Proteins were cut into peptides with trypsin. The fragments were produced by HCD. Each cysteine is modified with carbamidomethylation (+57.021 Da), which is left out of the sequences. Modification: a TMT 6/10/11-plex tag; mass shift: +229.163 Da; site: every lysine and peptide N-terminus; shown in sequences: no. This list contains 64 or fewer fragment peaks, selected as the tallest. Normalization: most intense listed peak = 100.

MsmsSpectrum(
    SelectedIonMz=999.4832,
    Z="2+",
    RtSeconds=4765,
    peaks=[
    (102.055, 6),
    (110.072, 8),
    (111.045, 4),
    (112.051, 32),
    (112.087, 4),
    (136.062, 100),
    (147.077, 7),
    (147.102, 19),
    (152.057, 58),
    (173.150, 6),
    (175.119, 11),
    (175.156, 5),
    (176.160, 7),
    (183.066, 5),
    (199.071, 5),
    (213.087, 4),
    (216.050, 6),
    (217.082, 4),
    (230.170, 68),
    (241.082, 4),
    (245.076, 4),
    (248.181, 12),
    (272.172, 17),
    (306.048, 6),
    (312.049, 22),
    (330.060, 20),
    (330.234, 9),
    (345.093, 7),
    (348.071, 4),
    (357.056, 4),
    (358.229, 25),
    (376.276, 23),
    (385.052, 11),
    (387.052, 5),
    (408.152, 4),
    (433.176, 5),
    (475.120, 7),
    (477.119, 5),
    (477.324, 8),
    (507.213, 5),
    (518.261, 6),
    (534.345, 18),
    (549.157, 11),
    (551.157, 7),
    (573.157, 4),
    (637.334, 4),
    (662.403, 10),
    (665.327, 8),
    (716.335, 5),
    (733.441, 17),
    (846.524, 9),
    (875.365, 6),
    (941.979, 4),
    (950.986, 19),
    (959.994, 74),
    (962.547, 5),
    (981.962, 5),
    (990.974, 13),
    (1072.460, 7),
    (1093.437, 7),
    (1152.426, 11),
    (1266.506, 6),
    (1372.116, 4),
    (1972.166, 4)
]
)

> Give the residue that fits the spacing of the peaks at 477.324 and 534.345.
Gap of 57.021 observed, consistent with residue mass 57.021 for glycine (G).

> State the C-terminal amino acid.
It is lysine (K).

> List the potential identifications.
QCFY(+79.97)EDIAQGTK (99%)

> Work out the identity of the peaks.
376.276 y1 +K; 477.324 y2 +T; 534.345 y3 +G; 662.403 y4 +Q; 733.441 y5 +A; 846.524 y6 +I; 358.229 b1 +Q; 518.261 b2 +C; 665.327 b3 +F; 1152.426 b6 +Y(+79.97)ED; 330.234 a1; 637.334 a3; 102.055 imm(E); 230.170 tag ion

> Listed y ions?
y1, y2, y3, y4, y5 and y6.